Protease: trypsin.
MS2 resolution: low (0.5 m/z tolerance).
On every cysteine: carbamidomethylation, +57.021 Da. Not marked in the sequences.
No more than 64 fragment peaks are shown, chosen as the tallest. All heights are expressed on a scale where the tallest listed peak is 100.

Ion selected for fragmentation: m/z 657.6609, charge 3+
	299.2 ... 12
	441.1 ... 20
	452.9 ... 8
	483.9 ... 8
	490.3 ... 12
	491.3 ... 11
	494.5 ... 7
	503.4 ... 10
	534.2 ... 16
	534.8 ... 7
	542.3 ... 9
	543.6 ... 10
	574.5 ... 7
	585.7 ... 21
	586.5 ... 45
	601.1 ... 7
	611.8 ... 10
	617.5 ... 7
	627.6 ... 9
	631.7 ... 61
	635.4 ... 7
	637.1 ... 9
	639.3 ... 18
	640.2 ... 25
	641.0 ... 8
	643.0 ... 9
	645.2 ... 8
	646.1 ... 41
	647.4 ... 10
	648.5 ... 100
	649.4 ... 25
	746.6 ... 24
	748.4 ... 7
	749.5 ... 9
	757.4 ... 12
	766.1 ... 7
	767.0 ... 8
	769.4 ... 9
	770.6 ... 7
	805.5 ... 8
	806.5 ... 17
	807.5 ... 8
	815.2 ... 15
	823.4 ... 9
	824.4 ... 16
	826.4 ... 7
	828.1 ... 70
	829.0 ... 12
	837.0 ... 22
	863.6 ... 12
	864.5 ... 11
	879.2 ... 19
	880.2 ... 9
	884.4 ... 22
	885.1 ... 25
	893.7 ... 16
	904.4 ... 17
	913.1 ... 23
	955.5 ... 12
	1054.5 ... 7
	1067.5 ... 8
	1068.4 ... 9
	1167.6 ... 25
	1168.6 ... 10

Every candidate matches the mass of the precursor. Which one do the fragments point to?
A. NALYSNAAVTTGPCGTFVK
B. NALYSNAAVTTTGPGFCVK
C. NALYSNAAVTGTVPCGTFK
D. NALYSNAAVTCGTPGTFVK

Choice D (NALYSNAAVTCGTPGTFVK).

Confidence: confident, 99%
Ion assignments:
mz,ion
648.5,y_6
828.1,y_16-H2O++
649.4,y_6 isotope
913.1,b_18++
837.0,y_16++
806.5,y_8
893.7,y_17++
299.2,b_3
863.6,b_17++
503.4,b_10++
611.8,b_12++
749.5,y_7
805.5,b_8
1067.5,y_10
645.2,b_6-H2O
452.9,b_9++
483.9,y_9++
807.5,y_8 isotope
574.5,b_11-H2O++
635.4,a_6